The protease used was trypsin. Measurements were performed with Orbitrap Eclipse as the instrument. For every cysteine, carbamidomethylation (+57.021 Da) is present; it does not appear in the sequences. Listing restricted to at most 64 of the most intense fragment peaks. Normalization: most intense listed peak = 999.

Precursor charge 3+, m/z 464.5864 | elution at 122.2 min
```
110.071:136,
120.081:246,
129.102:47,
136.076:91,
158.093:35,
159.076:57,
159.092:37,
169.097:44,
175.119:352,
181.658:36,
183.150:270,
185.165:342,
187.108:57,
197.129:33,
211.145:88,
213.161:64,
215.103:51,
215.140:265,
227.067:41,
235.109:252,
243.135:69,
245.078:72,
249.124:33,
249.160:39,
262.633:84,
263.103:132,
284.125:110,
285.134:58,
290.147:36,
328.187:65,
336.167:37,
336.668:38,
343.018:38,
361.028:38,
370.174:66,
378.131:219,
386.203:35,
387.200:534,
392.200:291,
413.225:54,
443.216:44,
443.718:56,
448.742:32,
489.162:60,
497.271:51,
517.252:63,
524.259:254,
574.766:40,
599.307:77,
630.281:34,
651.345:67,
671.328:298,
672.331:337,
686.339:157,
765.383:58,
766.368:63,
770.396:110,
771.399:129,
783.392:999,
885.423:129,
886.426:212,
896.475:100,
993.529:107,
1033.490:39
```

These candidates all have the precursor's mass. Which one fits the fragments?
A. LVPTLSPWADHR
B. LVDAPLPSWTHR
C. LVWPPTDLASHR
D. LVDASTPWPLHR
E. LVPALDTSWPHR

Select B (LVDAPLPSWTHR). Matched b and y fragment ions: 2 for A, 12 for B, 4 for C, 5 for D and 4 for E.

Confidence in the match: high, 99%
Peak assignments: y1 at 175.12, y3 at 413.23, y4 at 599.31, y5 at 686.34, y6 at 783.39, y6 2+ at 392.20, y7 at 896.48, y7 2+ at 448.74, y8 at 993.53, y8 2+ at 497.27, b2 at 213.16, b3 at 328.19, y1-NH3 at 158.09, y6-H2O at 765.38, y6-NH3 at 766.37, a2 at 185.17, internal DAP at 284.13, immonium H at 110.07, immonium W at 159.09
Another precursor seems to contribute: LEDFDVFHPDR, charge 3, m/z 463.89; its peaks: b2 at 243.14, y2 at 290.15, y3 at 387.20, y4 at 524.26, y5 at 671.33, y6 at 770.40, y7 at 885.42